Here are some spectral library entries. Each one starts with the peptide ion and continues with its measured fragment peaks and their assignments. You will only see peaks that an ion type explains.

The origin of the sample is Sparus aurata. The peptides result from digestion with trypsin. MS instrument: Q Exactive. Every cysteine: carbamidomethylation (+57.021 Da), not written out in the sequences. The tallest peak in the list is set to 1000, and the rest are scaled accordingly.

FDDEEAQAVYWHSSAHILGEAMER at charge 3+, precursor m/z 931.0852
<pre>
[235.107:321] = a_2
[245.076:469] = internal DE
[263.102:449] = b_2
[378.128:722] = b_3
[692.302:592] = y_6
[719.347:812] = y_13++
[805.385:960] = y_7
[812.386:557] = y_14++
[893.915:726] = y_15++
[918.468:462] = y_8
[943.453:464] = y_16++
[978.969:802] = y_17++
[1034.486:535] = y_18-NH3++
[1042.996:374] = y_18++
[1055.526:339] = y_9
[1078.518:652] = y_19++
[1213.596:473] = y_11
[1300.626:1000] = y_12
[1437.690:647] = y_13
[1786.822:348] = y_15
</pre>
P(correct): 0.99

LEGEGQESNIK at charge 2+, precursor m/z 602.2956
<pre>
[84.045:105] = Imm-E-H2O
[84.081:94] = Imm-K-NH3
[86.097:1000] = Imm-L/I
[101.071:61] = Imm-Q
[102.055:199] = Imm-E
[129.102:105] = y_1-H2O
[130.086:67] = y_1-NH3
[147.112:151] = y_1
[159.076:58] = internal EG-CO
[169.060:58] = internal EG-H2O
[186.086:36] = internal GQ
[187.070:140] = internal EG
[215.138:801] = a_2
[243.133:440] = b_2
[260.196:47] = y_2
[300.154:123] = b_3
[315.128:32] = internal EGQ
[372.150:36] = internal GEGQ
[374.238:66] = y_3
[461.269:171] = y_4
[590.312:143] = y_5
[718.370:38] = y_6
[758.363:37] = y_7-NH3
[775.390:341] = y_7
[904.431:49] = y_8
[961.453:644] = y_9
[1072.483:53] = y_10-H2O
[1090.495:114] = y_10
</pre>
P(correct): 0.99

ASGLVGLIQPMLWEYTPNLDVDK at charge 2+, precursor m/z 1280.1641
<pre>
[212.101:126] = internal PN
[216.096:116] = b_3
[242.148:214] = internal IQ
[301.184:208] = a_4
[329.180:197] = b_4
[400.253:139] = a_5
[428.248:108] = b_5
[476.232:167] = y_4
[485.268:107] = b_6
[570.358:214] = a_7
[580.343:194] = b_7-H2O
[598.350:361] = b_7
[693.426:130] = b_8-H2O
[800.407:1000] = y_7
[901.459:176] = y_8
[1064.518:191] = y_9
[1193.557:120] = y_10
[1194.561:127] = y_10 isotope
[1379.642:151] = y_11
[1380.640:180] = y_11 isotope
[1720.814:818] = y_14
[1831.831:293] = y_15-NH3
[1961.944:148] = y_16
[1962.953:217] = y_16 isotope
</pre>
P(correct): 0.99

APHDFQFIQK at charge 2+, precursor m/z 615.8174
<pre>
[86.097:1000] = Imm-L/I
[101.071:183] = Imm-Q
[110.071:530] = Imm-H
[120.081:301] = Imm-F
[129.102:550] = y_1-H2O
[130.086:270] = y_1-NH3
[141.102:191] = a_2
[147.112:438] = y_1
[169.097:84] = b_2
[235.118:101] = internal PH
[253.092:178] = internal HD
[257.160:135] = y_2-H2O
[258.144:243] = y_2-NH3
[275.170:133] = y_2
[528.218:88] = internal HDFQ
[531.771:382] = y_8++
[580.298:116] = y_9++
[843.374:103] = b_7
[925.471:144] = y_7
[1062.532:79] = y_8
</pre>
P(correct): 0.99

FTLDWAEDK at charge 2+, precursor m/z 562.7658
<pre>
[84.045:187] = Imm-E-H2O
[84.081:151] = Imm-K-NH3
[86.097:1000] = Imm-L/I
[102.055:73] = Imm-E
[120.080:908] = Imm-F
[129.102:186] = y_1-H2O
[130.086:86] = y_1-NH3
[147.112:152] = y_1
[159.091:128] = Imm-W
[187.143:78] = internal TL-CO
[197.128:38] = internal TL-H2O
[201.122:52] = internal LD-CO
[215.138:40] = internal TL
[221.127:338] = a_2
[229.117:34] = internal LD
[231.112:115] = b_2-H2O
[249.122:143] = b_2
[262.139:107] = y_2
[302.112:40] = internal DW
[373.169:67] = y_3-H2O
[391.180:62] = y_3
[462.217:110] = y_4
[502.191:32] = internal DWAE
[648.296:135] = y_5
[763.321:163] = y_6
[876.405:205] = y_7
[977.452:86] = y_8
</pre>
P(correct): 0.99

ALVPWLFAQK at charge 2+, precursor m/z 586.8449
<pre>
[84.045:70] = Imm-Q-NH3
[84.081:151] = Imm-K-NH3
[86.097:1000] = Imm-L/I
[101.071:80] = Imm-Q
[120.081:299] = Imm-F
[129.102:220] = y_1-H2O
[130.086:86] = y_1-NH3
[147.112:160] = y_1
[157.133:330] = a_2
[159.091:58] = Imm-W
[169.133:56] = internal VP-CO
[185.128:612] = b_2
[197.128:43] = internal VP
[256.143:98] = internal PW-CO
[258.144:50] = y_2-NH3
[284.138:185] = internal PW
[346.207:75] = y_3
[397.222:105] = internal PWL
[445.249:196] = y_7++
[493.275:135] = y_4
[544.291:40] = internal PWLF
[606.359:136] = y_5
[615.327:45] = internal PWLFA
[792.438:94] = y_6
[889.489:226] = y_7
</pre>
P(correct): 0.99